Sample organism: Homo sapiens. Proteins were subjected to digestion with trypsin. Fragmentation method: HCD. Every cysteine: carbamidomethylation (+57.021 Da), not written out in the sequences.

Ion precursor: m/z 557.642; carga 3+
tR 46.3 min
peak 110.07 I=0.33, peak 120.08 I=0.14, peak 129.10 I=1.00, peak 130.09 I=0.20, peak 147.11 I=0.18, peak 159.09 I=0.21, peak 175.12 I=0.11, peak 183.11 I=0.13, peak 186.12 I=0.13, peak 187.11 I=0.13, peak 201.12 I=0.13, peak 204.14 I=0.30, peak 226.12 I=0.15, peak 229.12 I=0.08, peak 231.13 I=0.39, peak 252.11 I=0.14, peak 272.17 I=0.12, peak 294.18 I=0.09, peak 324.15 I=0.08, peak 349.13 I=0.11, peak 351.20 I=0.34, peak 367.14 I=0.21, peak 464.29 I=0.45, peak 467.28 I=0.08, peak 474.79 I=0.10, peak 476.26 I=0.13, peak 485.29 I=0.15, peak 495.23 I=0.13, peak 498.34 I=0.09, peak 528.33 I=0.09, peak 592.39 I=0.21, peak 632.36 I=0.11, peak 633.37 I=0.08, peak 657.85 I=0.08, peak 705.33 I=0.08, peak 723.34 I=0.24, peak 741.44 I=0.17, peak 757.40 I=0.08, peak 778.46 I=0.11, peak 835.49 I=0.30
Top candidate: LDKHNDLGWKLFGK
Conf.: 99%
Modifications: none | Elemental formula: C78H119N21O20 | Explained intensity: 75% | Protein: TBC1 domain family member 14 (TBC1D14, Q9P2M4) | Location: 252-265 | Organism: Homo sapiens | Observed mass: 1669.904 Da
Marked peaks: 147.11 [y1]; 204.14 [y2]; 351.20 [y3]; 464.29 [y4]; 592.39 [y5]; 778.46 [y6]; 835.49 [y7]; 474.79 [y8(2+)]; 657.85 [y11(2+)]; 229.12 [b2]; 723.34 [b6]; 129.10 [y1-H2O]; 130.09 [y1-NH3]; 186.12 [y2-H2O]; 187.11 [y2-NH3]; 476.26 [b4-H2O]; 705.33 [b6-H2O]; 201.12 [a2]; 252.11 [internal HN]; 367.14 [internal HND]; 485.29 [internal LGWK]; 495.23 [internal DKHN]; 110.07 [immonium H]; 120.08 [immonium F]; 159.09 [immonium W]